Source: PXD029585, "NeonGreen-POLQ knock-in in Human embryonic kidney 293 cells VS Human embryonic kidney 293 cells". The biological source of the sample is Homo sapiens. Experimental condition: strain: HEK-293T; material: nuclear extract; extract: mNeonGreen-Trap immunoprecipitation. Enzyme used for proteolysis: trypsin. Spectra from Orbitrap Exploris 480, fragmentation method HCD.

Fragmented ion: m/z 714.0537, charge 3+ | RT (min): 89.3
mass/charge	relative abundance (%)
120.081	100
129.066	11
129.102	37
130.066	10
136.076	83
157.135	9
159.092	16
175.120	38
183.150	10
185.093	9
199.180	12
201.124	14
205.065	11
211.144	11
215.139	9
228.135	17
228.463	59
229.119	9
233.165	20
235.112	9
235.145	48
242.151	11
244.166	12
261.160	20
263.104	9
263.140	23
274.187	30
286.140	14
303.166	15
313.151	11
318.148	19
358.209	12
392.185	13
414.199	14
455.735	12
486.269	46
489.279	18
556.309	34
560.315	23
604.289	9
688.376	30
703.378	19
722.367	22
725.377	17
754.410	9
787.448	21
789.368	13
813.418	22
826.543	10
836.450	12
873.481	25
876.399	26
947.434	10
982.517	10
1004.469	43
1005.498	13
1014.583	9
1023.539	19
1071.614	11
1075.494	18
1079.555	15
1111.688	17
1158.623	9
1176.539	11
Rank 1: LLQQSQDPLLMGLFPTNPK
Match probability: 0.90
Monoisotopic mass: 2139.1398 Da | Intensity explained: 23% | Bond coverage: 7 of 18 | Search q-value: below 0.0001 | Protein match: Unconventional myosin-XIX (MYO19, Q96H55) | Protein positions: 558-576 | Taxon: Homo sapiens
Ions assigned:
120.081	immonium F
129.102	y1-H2O
556.309	y5
873.481	y8
813.418	b7
703.378	y6
1023.539	b9
358.209	y3
244.166	y2
199.180	a2
Probably mixed in: YVELFLNSTAGASGGAYEHR [z=3] - y1 175.120, b2 263.140, b3 392.185, y7 789.368, y8 876.399, y9 947.434, y11 1075.494, y12 1176.539